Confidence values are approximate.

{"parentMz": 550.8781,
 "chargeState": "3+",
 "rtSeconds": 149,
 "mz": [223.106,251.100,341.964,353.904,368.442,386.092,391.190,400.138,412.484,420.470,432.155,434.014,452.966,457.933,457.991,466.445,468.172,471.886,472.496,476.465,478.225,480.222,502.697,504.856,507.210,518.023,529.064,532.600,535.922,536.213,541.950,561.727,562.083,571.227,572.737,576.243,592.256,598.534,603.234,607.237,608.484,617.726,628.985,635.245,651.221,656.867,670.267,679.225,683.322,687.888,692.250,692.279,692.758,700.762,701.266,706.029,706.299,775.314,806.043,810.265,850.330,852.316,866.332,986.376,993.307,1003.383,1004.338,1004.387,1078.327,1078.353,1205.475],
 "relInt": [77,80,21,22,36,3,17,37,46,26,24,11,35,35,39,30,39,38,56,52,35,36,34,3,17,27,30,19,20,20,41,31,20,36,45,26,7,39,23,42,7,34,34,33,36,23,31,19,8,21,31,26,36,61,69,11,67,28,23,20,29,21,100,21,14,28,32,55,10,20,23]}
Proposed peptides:
- SYMEHHC[+57.0215]NNSTDR, probability 0.99
Formula: C64H95N23O25S2 | Mass error: -11.3 ppm | Bonds covered: 8 of 12 | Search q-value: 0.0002
What each peak is:
m/z 223.106: a2
m/z 251.100: b2
m/z 391.190: y3
m/z 478.225: y4
m/z 561.727: y9-H2O++
m/z 592.256: y5
m/z 635.245: y10++
m/z 692.250: y11-NH3++
m/z 692.758: y11-NH3++ iso1
m/z 700.762: y11++
m/z 701.266: y11++ iso1
m/z 706.299: y6
m/z 866.332: y7
m/z 986.376: y8-NH3
m/z 1003.383: y8

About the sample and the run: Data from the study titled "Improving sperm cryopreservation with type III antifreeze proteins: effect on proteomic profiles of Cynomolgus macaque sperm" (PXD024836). Sample details: organism: Macaca fascicularis; material: sperm. Digested with trypsin. Acquisition instrument: timsTOF Pro.